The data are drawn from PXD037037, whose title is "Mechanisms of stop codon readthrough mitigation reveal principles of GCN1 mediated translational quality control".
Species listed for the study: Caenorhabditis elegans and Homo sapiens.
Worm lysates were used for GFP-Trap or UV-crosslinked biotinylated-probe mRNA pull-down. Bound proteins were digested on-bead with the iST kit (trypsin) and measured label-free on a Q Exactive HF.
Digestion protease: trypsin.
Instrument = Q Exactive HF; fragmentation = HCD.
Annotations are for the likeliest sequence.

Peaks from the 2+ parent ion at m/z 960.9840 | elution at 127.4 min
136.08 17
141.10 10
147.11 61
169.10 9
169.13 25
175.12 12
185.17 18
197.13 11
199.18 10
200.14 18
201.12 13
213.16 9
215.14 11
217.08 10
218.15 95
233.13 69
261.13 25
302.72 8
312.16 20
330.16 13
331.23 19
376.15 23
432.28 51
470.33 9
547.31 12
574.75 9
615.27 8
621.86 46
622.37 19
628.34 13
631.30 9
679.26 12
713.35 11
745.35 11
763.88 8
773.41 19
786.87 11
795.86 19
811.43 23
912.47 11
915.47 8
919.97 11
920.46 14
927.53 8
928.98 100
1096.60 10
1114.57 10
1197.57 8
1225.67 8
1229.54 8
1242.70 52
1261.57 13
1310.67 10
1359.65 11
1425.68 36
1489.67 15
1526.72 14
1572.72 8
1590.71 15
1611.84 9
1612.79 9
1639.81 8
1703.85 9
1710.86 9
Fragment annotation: 147.11 (y1 +K) | 218.15 (y2 +A) | 331.23 (y3 +I) | 432.28 (y4 +T) | 547.31 (y5 +D) | 1242.70 (y11) | 621.86 (y11(2+)) | 773.41 (y14(2+) +STD) | 261.13 (b2 +M[+15.9949]I) | 376.15 (b3 +D) | 679.26 (b6 +STD) | 574.75 (b10(2+)) | 1261.57 (b11 +I) | 631.30 (b11(2+)) | 1489.67 (b13 +LD) | 745.35 (b13(2+)) | 1590.71 (b14 +T) | 795.86 (b14(2+)) | 200.14 (y2-H2O) | 201.12 (y2-NH3) | 1225.67 (y11-NH3) | 197.13 (b2-CH4SO) | 312.16 (b3-CH4SO) | 615.27 (b6-CH4SO) | 1197.57 (b11-CH4SO) | 1425.68 (b13-CH4SO) | 1572.72 (b14-H2O) | 786.87 (b14-H2O(2+)) | 1639.81 (b15-CH4SO) | 1710.86 (b16-CH4SO) | 233.13 (a2) | 928.98 (precursor-CH4SO(2+)) | 215.14 (int(TI)) | 217.08 (int(TD)) | 330.16 (int(LDT))
Interpretation: M[+15.9949]IDSTDPERSILDTIAK
Reliability: near certain
Modifications: oxidation on M1 | Elemental formula: C80H137N21O31S | Error: +1.3 ppm | Intensity explained: 72% | Protein: Nuclear anchorage protein 1 (anc-1, Q9N4M4) | Taxon: Caenorhabditis elegans | Measured neutral mass: 1919.953 Da | Order taken from the database: M1-I2, S4-D6, P7-S10